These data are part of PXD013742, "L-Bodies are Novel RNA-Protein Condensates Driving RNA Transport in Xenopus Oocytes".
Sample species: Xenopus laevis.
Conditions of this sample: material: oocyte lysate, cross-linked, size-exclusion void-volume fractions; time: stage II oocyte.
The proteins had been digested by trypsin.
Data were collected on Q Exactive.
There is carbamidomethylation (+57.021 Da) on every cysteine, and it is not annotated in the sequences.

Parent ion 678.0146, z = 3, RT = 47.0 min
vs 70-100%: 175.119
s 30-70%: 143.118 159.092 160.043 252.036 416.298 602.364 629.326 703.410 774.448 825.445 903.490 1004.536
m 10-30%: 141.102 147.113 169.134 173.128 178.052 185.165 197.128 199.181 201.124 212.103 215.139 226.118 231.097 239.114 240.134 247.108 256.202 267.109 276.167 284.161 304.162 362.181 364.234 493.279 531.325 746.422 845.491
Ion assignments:
175.119,y1
304.162,y2
629.326,y5
825.445,y7
284.161,b3-H2O
159.092,immonium W
Possible identities:
1. TSIFWTDVKEPVPVEER, highly likely, 90%
Modifications: none | Elemental formula: C93H142N22O29 | Monoisotopic mass: 2031.0313 Da | Precursor error: -4.6 ppm | Intensity explained: 23% | Bonds covered: 4 of 16 | Order not fixed by the main ion series: T1-E10, P11-V12, P13-E15